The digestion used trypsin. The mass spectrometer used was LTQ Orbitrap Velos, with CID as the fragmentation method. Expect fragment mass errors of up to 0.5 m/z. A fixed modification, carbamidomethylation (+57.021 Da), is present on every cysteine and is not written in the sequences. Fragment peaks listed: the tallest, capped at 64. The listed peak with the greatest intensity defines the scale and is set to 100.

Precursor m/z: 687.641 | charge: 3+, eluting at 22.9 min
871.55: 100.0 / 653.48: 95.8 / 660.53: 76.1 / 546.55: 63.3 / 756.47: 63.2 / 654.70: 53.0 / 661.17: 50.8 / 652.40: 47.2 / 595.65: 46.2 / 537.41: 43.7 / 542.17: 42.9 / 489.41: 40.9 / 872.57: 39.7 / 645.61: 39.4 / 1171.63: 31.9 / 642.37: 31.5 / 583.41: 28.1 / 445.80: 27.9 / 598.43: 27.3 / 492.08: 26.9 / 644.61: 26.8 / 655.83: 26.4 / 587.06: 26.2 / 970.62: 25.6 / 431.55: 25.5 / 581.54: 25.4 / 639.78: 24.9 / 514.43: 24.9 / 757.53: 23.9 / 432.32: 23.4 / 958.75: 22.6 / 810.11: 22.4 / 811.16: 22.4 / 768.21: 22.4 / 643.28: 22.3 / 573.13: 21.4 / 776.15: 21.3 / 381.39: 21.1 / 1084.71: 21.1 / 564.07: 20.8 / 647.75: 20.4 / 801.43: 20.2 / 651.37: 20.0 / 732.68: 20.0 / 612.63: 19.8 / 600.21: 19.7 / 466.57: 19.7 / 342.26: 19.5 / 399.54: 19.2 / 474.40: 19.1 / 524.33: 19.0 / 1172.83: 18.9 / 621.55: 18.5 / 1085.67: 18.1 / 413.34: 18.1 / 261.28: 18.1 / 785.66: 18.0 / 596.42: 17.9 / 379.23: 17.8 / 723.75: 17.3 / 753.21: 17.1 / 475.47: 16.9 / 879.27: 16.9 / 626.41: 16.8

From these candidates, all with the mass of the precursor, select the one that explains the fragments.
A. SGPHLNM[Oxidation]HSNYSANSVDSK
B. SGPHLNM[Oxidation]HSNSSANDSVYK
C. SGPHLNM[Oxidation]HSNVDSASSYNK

Answer: C
Matched b and y ions: 12 for A, 12 for B and 20 for C.

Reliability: confident
Peak labels: y2 at 261.28; y5 at 598.43; y7 at 756.47; y8 at 871.55; y9 at 970.62; y10 at 1084.71; y11 at 1171.63; y14++ at 785.66; y14+++ at 524.33; b4 at 379.23; b8++ at 445.80; b9++ at 489.41; b10++ at 546.55; b12++ at 653.48; b14++ at 732.68; b15++ at 776.15; y6-NH3 at 652.40; b5-H2O at 474.40; b10-H2O++ at 537.41; b12-H2O++ at 644.61; y7 isotope at 757.53; y8 isotope at 872.57; y10 isotope at 1085.67